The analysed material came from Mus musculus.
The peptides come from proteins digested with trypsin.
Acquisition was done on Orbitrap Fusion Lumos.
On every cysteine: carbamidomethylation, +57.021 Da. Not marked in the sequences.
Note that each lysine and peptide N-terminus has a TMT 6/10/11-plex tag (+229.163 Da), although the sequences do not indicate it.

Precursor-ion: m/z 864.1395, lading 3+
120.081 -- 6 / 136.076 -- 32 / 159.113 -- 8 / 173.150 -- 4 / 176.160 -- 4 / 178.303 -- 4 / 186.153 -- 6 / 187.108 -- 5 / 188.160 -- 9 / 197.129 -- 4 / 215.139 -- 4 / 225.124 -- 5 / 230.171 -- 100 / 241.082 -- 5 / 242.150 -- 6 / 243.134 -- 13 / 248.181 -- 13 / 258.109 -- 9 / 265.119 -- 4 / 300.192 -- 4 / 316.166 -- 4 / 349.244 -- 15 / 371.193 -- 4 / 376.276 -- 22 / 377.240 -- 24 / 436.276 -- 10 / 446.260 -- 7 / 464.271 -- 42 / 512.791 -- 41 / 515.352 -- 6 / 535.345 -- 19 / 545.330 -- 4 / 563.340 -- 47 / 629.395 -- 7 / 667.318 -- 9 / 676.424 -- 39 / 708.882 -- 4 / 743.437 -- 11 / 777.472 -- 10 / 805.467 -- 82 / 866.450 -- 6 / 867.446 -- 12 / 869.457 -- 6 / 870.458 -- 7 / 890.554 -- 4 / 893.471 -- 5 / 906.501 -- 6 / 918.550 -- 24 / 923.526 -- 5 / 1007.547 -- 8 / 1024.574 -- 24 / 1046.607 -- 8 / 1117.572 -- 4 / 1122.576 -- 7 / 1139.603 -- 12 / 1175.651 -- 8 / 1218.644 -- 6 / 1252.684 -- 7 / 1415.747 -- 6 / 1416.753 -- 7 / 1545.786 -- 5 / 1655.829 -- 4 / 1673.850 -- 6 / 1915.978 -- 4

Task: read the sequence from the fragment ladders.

The precursor appears at m/z 864.1395 with charge 3+; its neutral mass is 2589.397 Da.

y-ion series, C-terminus onward, starting at 19.018 (water plus a proton):
y1 376.276: +357.258 = K(+229.16)
y? 923.526: +547.250 = a gap, not read here
y? 1024.574: +101.048 = T
y? 1139.603: +115.029 = D
y? 1252.684: +113.081 = L/I
y? 1415.747: +163.063 = Y
MH+ - last y ion: 1174.66 = a gap, not read here

Beginning at a proton (1.007), read the b ions from the N-terminus:
b1 377.240: +376.233 = F with the terminal +229.16
b2 464.271: +87.031 = S
b3 563.340: +99.069 = V
b4 676.424: +113.084 = L/I
b5 805.467: +129.043 = E
b6 918.550: +113.083 = L/I
b7 1046.607: +128.057 = Q
b8 1175.651: +129.044 = E

From these steps alone: FSVLELQEYLDT<547.250>K. Any L could be I.

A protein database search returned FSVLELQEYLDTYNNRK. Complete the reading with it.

YNNR accounts for the 547.250 gap (calc. 547.250).
Whole peptide: calculated 2589.384 Da, measured 2589.397.

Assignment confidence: near certain, 99%
Ion assignments:
- y1, 376.276
- y5, 923.526
- y6, 1024.574
- y6 2+, 512.791
- y7, 1139.603
- y8, 1252.684
- y9, 1415.747
- y12 2+, 893.471
- b1, 377.240
- b2, 464.271
- b3, 563.340
- b4, 676.424
- b5, 805.467
- b6, 918.550
- b7, 1046.607
- b8, 1175.651
- y2-NH3, 515.352
- y3-NH3, 629.395
- y4-NH3, 743.437
- y5-NH3, 906.501
- y6-NH3, 1007.547
- y7-NH3, 1122.576
- y11-NH3, 1655.829
- b2-H2O, 446.260
- b3-H2O, 545.330
- a1, 349.244
- a2, 436.276
- a3, 535.345
- a5, 777.472
- a6, 890.554
- internal SV-CO, 159.113
- internal SV, 187.108
- internal LE-CO, 215.139
- internal LE-H2O, 225.124
- internal LQ, 242.150
- internal LE, 243.134
- internal QE, 258.109
- internal TY, 265.119
- internal SVL, 300.192
- internal ELQ, 371.193
- imm(F), 120.081
- imm(Y), 136.076
- whole tag, 230.171
- y9 isotope, 1416.753